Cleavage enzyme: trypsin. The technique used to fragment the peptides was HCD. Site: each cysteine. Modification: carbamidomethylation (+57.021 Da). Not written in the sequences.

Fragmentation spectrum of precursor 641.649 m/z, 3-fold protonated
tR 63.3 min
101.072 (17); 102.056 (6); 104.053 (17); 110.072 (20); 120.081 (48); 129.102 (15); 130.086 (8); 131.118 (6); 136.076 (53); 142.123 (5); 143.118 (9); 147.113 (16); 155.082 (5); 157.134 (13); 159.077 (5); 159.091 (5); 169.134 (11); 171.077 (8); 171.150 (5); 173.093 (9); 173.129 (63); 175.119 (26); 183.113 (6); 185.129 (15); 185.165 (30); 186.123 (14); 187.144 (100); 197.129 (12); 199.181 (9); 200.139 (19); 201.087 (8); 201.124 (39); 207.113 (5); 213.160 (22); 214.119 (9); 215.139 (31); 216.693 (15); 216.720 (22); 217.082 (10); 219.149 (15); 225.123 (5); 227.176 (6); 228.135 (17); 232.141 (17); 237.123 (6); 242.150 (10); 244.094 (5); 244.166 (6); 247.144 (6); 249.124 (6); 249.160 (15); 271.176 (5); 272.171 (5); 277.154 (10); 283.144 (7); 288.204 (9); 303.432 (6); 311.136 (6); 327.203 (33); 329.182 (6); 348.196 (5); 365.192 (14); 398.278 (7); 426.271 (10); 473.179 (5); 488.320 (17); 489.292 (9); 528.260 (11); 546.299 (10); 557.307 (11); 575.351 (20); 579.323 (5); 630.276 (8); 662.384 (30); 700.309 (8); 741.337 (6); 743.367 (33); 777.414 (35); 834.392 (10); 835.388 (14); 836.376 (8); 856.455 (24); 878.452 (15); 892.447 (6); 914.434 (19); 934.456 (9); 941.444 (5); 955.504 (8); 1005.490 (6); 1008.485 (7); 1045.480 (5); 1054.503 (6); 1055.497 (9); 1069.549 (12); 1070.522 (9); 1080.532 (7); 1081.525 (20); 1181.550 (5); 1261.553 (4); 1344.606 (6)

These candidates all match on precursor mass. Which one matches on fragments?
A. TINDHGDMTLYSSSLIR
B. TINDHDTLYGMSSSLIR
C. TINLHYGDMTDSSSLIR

Option C: TINLHYGDMTDSSSLIR. Matched b and y fragment ions: 8 for A, 8 for B and 16 for C.

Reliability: near certain, 99%
Fragment annotation:
ion	m/z
imm(M)	104.053
imm(H)	110.072
imm(Y)	136.076
y(1)	175.119
a(2)	187.144
b(2)-H2O	197.129
b(2)	215.139
y(2)-NH3	271.176
y(2)	288.204
b(3)	329.182
int(NLH)	365.192
int(HYGD)	473.179
y(4)	488.320
int(NLHY)	528.260
y(5)	575.351
b(5)	579.323
y(6)	662.384
y(13)++	741.337
y(7)	777.414
y(8)	878.452
b(8)	914.434
b(9)	1045.480
y(11)	1181.550
b(11)	1261.553
y(12)	1344.606